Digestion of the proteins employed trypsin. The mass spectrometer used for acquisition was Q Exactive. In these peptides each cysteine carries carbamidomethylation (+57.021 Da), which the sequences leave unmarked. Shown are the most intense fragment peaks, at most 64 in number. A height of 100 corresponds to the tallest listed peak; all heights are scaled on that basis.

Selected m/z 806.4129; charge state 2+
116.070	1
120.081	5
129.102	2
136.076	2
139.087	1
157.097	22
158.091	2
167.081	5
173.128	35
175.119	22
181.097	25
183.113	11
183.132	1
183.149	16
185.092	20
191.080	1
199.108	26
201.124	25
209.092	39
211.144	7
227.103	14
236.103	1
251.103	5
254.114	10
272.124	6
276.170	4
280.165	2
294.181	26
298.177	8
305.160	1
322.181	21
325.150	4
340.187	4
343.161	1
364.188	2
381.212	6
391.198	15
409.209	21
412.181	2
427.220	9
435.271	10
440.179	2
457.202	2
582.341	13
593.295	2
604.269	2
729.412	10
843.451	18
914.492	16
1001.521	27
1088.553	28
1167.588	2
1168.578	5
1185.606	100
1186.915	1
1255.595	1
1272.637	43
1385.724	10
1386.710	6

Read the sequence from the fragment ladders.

For precursor m/z 806.4129 and charge 2+: neutral mass 1610.811 Da.

With water plus a proton (19.018) as the starting point, the y ladder from the C-terminus reads:
y1 175.119: +156.101 = R
y3 435.271: +260.152 = a gap (could be F + L/I, in either order)
y4 582.341: +147.070 = F
y5 729.412: +147.071 = F
y6 843.451: +114.039 = N
y7 914.492: +71.041 = A
y8 1001.521: +87.029 = S
y9 1088.553: +87.032 = S
y10 1185.606: +97.053 = P
y11 1272.637: +87.031 = S
y12 1385.724: +113.087 = L/I
What remains between the final y ion and the whole peptide (MH+)? 226.09 = a gap (could be E + P, in either order)

b series, reading in from the N-terminus, initial value a proton (1.007):
b2 227.103: +226.096 = a gap (could be E + P, in either order)
b3 340.187: +113.084 = L/I
b4 427.220: +87.033 = S

What the steps support is [226.096]LSPSSANFF[260.152]R; they leave the rest open. Each L may be isoleucine.

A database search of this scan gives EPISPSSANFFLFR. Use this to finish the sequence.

226.096: EP, 226.095 by calculation
260.152: LF, 260.152 by calculation
Calculated mass 1610.809 Da; observed 1610.811 Da.

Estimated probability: 0.99
Fragment assignments: {"120.081": "immonium F", "157.097": "SP-CO internal", "158.091": "y1-NH3", "167.081": "SP-H2O internal", "173.128": "IS-CO internal", "175.119": "y1", "183.113": "IS-H2O internal", "183.149": "PI-CO internal", "185.092": "SP internal", "199.108": "a2", "201.124": "IS internal", "209.092": "b2-H2O", "211.144": "PI internal", "227.103": "b2", "254.114": "SPS-H2O internal", "272.124": "SPS internal", "280.165": "PIS-H2O internal", "298.177": "PIS internal", "305.160": "y2-NH3", "340.187": "b3", "343.161": "PSSA internal", "409.209": "b4-H2O", "427.220": "b4", "435.271": "y3", "457.202": "PSSAN internal", "582.341": "y4", "604.269": "PSSANF internal", "729.412": "y5", "843.451": "y6", "914.492": "y7", "1001.521": "y8", "1088.553": "y9", "1167.588": "y10-H2O", "1168.578": "y10-NH3", "1185.606": "y10", "1272.637": "y11", "1385.724": "y12"}